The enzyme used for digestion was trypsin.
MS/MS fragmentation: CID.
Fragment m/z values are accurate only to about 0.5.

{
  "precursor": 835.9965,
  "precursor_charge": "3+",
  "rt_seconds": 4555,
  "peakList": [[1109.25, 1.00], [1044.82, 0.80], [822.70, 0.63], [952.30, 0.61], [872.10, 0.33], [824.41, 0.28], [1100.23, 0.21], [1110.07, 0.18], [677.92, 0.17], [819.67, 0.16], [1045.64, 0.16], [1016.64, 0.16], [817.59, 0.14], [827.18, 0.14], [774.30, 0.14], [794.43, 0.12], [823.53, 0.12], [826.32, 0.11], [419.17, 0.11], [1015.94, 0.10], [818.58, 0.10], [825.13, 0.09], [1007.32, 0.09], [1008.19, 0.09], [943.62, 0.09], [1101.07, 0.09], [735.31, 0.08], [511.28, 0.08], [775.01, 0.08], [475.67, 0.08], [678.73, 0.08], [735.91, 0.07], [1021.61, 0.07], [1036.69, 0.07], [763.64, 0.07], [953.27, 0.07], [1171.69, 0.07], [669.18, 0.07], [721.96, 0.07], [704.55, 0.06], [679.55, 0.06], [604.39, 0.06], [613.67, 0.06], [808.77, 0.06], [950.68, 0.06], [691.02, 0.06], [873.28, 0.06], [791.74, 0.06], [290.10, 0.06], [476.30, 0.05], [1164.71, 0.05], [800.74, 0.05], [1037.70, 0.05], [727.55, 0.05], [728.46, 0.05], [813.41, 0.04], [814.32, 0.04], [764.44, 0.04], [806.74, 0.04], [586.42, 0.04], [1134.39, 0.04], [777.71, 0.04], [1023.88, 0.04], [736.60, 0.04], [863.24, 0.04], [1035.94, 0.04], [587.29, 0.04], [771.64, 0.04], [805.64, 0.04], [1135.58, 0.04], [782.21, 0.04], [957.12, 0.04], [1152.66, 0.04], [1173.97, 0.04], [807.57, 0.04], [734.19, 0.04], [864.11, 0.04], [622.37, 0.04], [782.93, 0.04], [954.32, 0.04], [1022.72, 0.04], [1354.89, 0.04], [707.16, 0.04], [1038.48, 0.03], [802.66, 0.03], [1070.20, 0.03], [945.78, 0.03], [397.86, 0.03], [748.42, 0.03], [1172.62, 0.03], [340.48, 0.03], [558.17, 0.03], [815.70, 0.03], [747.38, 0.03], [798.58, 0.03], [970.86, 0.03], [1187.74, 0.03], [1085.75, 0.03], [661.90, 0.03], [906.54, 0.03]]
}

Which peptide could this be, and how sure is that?
C[Carbamidomethyl]EEGQC[Carbamidomethyl]VC[Propionamide]DEGFAGVDC[Carbamidomethyl]SEKR 0.90

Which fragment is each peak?
- y19++, 1109.25
- y18++, 1044.82
- y14++, 822.70
- y16++, 952.30
- y15++, 872.10
- y19-H2O++, 1100.23
- y12++ or y17+++, 677.92
- y6+, 794.43
- b3+, 419.17
- y17++, 1015.94
- y13++, 735.31
- y9++, 511.28
- y9+, 1021.61
- b2+, 290.10
- b9-H2O+, 1134.39
- b7+, 863.24
- y9+ M+1, 1022.72